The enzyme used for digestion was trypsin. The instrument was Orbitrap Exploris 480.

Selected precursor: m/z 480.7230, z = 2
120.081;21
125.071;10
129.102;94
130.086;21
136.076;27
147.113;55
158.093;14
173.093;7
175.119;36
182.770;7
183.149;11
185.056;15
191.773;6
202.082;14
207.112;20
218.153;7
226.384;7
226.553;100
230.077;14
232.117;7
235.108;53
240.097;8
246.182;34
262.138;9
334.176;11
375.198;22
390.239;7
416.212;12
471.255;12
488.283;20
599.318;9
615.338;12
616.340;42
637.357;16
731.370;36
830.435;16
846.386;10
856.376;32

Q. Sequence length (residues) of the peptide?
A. 8 amino acid residues.

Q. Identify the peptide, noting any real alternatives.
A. NDDQLAER (confidence 99%)

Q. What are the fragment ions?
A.
158.093 y1-NH3
175.119 y1
202.082 a2
230.077 b2
375.198 y3
471.255 y4-NH3
488.283 y4
599.318 y5-NH3
616.340 y5
731.370 y6
846.386 y7